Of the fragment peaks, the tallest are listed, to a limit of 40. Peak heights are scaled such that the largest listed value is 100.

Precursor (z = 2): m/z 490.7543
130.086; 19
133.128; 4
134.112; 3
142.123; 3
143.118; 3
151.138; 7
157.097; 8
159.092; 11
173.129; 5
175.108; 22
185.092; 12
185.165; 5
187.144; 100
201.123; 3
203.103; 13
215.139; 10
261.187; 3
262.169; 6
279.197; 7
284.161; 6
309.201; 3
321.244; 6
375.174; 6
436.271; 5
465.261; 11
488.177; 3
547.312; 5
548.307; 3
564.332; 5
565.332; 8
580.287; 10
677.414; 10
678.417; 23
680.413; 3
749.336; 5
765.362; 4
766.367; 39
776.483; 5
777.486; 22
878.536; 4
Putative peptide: TIWDGEQK(+4) - 0.99
PTMs: a SILAC label on K8
Elemental formula: C43H61[2H]4N11O15
Bonds covered: 5 of 7
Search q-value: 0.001
Order taken from the database: T1-I2, G5-E6
Marked peaks: 187.144 a2 | 766.367 y6 | 465.261 y4 | 159.092 W immonium | 580.287 y5 | 215.139 b2 | 279.197 y2 | 151.138 y1 | 262.169 y2-NH3 | 375.174 y6-NH3²⁺ | 749.336 y6-NH3 | 133.128 y1-H2O | 261.187 y2-H2O | 134.112 y1-NH3 | 488.177 internal-WDGE

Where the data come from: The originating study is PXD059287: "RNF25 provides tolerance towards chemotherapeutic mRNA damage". The biological material was derived from Homo sapiens. The sample: strain: HAP1; material: cells; dose: 5 µM; time: 4 hours; extract: diGly (ubiquitin remnant) peptide enrichment. The sample was digested using trypsin. Which instrument and fragmentation? Q Exactive Plus and HCD.